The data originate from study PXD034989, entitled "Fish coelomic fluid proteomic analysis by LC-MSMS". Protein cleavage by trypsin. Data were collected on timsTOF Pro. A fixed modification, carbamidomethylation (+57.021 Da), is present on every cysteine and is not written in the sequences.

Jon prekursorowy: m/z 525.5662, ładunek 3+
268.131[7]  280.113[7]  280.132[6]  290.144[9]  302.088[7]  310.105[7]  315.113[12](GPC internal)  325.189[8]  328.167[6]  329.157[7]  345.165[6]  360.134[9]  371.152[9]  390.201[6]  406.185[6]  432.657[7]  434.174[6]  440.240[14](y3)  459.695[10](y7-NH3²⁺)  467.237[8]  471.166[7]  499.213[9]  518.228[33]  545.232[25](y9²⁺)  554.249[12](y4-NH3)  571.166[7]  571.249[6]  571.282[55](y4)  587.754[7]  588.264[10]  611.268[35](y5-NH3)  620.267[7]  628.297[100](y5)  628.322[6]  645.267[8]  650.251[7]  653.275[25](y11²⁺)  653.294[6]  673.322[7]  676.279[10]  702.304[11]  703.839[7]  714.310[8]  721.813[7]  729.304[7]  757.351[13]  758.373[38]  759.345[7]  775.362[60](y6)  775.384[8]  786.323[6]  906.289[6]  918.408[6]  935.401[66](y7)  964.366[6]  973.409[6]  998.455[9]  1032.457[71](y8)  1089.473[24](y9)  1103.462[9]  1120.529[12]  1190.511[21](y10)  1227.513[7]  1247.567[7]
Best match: ATPDTGPCFGMHQR - 0.99
Molecular formula: C65H99N21O21S2
Matched intensity: 55%
Cleavages seen: 9 of 13
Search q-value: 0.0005
Residues the ladder does not order: A1-P3, H12-R14